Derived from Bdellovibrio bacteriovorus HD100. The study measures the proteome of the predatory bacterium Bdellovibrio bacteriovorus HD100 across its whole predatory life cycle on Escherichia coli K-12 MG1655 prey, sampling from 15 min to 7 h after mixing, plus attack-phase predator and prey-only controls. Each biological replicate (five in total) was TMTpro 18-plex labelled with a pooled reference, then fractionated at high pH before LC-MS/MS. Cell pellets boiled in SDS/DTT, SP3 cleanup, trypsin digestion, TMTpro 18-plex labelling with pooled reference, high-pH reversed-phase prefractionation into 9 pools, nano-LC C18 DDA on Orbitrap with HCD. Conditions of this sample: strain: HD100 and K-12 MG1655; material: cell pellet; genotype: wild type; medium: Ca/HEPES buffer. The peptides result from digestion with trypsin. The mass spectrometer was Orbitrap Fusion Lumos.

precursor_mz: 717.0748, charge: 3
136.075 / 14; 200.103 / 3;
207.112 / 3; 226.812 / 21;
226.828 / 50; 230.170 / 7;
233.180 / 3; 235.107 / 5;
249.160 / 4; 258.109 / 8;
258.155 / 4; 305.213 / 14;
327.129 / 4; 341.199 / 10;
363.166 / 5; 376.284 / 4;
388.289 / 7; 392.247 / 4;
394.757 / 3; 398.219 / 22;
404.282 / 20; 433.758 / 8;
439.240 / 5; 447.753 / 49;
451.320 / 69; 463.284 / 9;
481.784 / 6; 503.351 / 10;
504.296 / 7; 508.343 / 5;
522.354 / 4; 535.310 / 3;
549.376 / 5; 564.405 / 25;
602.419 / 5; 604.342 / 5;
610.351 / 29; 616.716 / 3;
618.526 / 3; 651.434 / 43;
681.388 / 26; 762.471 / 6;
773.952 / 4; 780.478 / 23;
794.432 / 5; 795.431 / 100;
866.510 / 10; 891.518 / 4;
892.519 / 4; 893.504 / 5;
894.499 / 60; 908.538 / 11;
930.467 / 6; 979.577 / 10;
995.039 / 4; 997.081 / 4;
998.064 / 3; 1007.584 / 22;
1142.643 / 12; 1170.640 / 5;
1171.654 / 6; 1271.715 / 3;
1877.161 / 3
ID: [TMTpro]-SAFANVIYAQESLK[TMTpro]
Probability: 99%
Modified residues: a TMTpro tag on the N-terminus and a TMTpro tag on K14
Calculated monoisotopic mass: 2148.2076 Da
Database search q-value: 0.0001
Protein match: FusA/NodT family protein (Bd0707, Q6MPY1)
Position in protein: 142-155
Observed mass: 2148.203 Da
Assigned peaks:
- 136.075: immonium Y
- 200.103: AQ internal
- 207.112: YA-CO internal
- 235.107: YA internal
- 258.109: QE internal
- 305.213: intact tag
- 363.166: YAQ internal
- 392.247: b(1)
- 451.320: y(1)
- 463.284: b(2)
- 564.405: y(2)
- 610.351: b(3)
- 651.434: y(3)
- 681.388: b(4)
- 762.471: y(4)-H2O
- 780.478: y(4)
- 795.431: b(5)
- 866.510: a(6)
- 891.518: y(5)-NH3
- 892.519: y(5)-NH3 13C
- 894.499: b(6)
- 908.538: y(5)
- 979.577: y(6)
- 1007.584: b(7)
- 1142.643: y(7)
- 1170.640: b(8)